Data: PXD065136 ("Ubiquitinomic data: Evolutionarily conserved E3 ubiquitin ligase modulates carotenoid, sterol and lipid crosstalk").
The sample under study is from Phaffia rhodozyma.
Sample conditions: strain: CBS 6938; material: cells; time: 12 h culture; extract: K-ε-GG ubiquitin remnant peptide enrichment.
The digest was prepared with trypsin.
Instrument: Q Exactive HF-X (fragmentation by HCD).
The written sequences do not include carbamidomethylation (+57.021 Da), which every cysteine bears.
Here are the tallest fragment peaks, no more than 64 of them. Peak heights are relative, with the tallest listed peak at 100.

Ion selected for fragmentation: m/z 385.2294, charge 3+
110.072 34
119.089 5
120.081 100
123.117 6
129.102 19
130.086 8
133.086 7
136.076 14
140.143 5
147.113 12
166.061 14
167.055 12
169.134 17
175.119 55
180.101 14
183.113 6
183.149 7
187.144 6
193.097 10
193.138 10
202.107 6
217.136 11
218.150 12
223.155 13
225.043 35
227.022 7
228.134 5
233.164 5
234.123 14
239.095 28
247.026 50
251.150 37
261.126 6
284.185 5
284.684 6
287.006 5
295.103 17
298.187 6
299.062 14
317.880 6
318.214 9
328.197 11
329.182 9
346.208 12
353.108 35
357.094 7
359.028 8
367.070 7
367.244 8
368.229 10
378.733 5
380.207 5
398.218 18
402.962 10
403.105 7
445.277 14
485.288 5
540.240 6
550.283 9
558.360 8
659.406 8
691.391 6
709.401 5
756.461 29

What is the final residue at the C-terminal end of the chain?
That is lysine (K).

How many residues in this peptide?
Its length is 10 residues.

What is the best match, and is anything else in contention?
FLHPTLVQAK
Conf.: confident, 99%

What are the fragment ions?
mz,ion
110.07,H immonium
120.08,F immonium
129.10,y1-H2O
130.09,y1-NH3
147.11,y1
218.15,y2
233.16,a2
328.20,y3-H2O
329.18,y3-NH3
346.21,y3
378.73,y7(2+)
380.21,b3-H2O
398.22,b3
445.28,y4
558.36,y5
659.41,y6
691.39,b6-H2O
709.40,b6
756.46,y7

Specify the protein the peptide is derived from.
ATP-dependent RNA helicase DBP9 (A0A0F7SLI6), residues 30 to 39.

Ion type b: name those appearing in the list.
b3 and b6.

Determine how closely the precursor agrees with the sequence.
The deviation from the calculated m/z of 385.2291 is +0.7 ppm.